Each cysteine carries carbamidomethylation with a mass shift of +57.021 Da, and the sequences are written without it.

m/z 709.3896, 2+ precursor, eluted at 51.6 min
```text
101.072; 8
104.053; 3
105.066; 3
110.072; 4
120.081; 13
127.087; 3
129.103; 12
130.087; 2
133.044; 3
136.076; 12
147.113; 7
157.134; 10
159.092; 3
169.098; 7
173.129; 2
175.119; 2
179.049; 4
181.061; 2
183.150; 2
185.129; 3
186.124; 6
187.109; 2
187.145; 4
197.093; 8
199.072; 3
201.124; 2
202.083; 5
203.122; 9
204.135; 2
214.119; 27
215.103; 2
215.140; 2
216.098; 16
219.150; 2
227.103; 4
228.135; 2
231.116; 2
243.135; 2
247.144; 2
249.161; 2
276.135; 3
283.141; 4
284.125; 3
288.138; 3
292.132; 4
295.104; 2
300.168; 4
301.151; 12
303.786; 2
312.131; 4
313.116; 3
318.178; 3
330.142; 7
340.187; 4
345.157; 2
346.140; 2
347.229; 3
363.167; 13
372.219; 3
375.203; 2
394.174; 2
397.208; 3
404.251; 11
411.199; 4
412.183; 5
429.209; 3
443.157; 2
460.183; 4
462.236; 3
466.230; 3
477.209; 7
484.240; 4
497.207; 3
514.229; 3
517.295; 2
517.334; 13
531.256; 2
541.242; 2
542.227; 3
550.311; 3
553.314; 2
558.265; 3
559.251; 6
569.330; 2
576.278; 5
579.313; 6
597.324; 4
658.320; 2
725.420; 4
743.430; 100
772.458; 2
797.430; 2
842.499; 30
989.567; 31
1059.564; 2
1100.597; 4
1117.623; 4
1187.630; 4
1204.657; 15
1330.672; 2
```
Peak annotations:
101.07	imm. Q
120.08	imm. F
129.10	y1-18
130.09	y1-17
147.11	y1
173.13	SI-28 internal
186.12	a2
197.09	b2-17
201.12	SI internal
202.08	NS internal
214.12	b2
215.14	EL-28 internal
216.10	SQ internal
219.15	FV-28 internal
227.10	PE internal
243.14	EL internal
247.14	FV internal
276.14	QF internal
283.14	b3-18
284.13	b3-17
301.15	b3
312.13	NSQ-18 internal
330.14	NSQ internal
340.19	PEL internal
345.16	SQF-18 internal
347.23	y3
363.17	SQF internal
372.22	y7^2
375.20	QFV internal
397.21	PELG internal
404.25	y4
411.20	b4-18
412.18	b4-17
429.21	b4
462.24	SQFV internal
477.21	NSQF internal
484.24	PELGS internal
517.33	y5
550.31	y10-18^2
558.27	b5-18
559.25	b5-17
576.28	b5
597.32	PELGSI internal
658.32	b6-17
725.42	y7-18
743.43	y7
842.50	y8
989.57	y9
1100.60	y10-17
1117.62	y10
1187.63	y11-17
1204.66	y11
Call: VNSQFVPELGSIK (prob. 99%)
Mods: none
Formula: C64H104N16O20
Calculated mass: 1416.7613 Da
Precursor error: +2.4 ppm
Backbone bonds with an ion: 9 of 12
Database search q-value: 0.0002
From protein: SEC14-like protein 2 (LOC116288151, A0A6P8H2X2)
Precursor neutral mass: 1416.765 Da
Order not fixed by the main ion series: V1-N2, P7-E8, S11-I12

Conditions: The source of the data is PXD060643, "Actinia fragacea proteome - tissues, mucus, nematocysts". Derived from Actinia fragacea. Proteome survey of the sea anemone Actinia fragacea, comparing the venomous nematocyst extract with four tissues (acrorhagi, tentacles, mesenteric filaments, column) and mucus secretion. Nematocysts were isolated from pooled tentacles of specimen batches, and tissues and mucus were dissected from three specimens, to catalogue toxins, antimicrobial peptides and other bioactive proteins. Recorded for this sample: extract: SDT buffer protein extract, trypsin digest. Protein digestion was performed with trypsin. The measurements used Q Exactive HF as the mass spectrometer and HCD for fragmentation.